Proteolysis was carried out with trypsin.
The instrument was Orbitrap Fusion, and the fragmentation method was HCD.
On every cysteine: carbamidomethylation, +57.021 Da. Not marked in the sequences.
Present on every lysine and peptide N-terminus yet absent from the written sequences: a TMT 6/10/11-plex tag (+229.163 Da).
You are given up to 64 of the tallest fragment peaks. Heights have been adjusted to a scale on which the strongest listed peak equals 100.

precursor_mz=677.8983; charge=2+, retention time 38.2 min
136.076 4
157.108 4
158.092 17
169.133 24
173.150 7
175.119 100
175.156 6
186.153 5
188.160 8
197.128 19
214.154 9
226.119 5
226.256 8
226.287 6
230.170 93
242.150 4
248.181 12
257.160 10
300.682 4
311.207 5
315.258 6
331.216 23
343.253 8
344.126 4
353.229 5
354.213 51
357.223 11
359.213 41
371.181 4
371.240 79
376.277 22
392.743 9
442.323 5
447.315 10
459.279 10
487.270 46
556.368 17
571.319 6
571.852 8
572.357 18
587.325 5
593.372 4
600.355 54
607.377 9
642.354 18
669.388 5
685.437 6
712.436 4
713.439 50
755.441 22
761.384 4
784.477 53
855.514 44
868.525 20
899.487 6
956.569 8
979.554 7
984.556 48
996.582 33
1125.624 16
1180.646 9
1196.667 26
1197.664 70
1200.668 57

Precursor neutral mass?
1353.782 Da, found by subtracting 1.00728 from the m/z and multiplying the difference by 2.

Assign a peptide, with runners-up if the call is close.
EQLLAAEPVR
Reliability: 0.99

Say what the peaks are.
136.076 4 ?
157.108 4 y1-18
158.092 17 y1-17
169.133 24 PV-28 internal
173.150 7 ?
175.119 100 y1
175.156 6 ?
186.153 5 ?
188.160 8 ?
197.128 19 PV internal
214.154 9 QL-28 internal
226.119 5 ?
226.256 8 ?
226.287 6 ?
230.170 93 cleaved tag
242.150 4 QL internal
248.181 12 ?
257.160 10 y2-17
300.682 4 ?
311.207 5 ?
315.258 6 ?
331.216 23 a1
343.253 8 ?
344.126 4 ?
353.229 5 y3-18
354.213 51 y3-17
357.223 11 ?
359.213 41 b1
371.181 4 ?
371.240 79 y3
376.277 22 ?
392.743 9 ?
442.323 5 ?
447.315 10 ?
459.279 10 a2
487.270 46 b2
556.368 17 ?
571.319 6 y5
571.852 8 ?
572.357 18 a3
587.325 5 ?
593.372 4 ?
600.355 54 b3
607.377 9 ?
642.354 18 y6
669.388 5 parent-17^2
685.437 6 ?
712.436 4 ?
713.439 50 b4
755.441 22 y7
761.384 4 ?
784.477 53 b5
855.514 44 b6
868.525 20 y8
899.487 6 ?
956.569 8 ?
979.554 7 y9-17
984.556 48 b7
996.582 33 y9
1125.624 16 ?
1180.646 9 ?
1196.667 26 ?
1197.664 70 ?
1200.668 57 ?

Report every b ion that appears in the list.
b1, b2, b3, b4, b5, b6 and b7.

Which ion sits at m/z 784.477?
Assignment for m/z 784.477: b5, i.e. the first 5 residues (EQLLA), charge 1+.

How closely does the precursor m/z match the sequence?
Theoretical m/z 677.8982; mass error +0.1 ppm.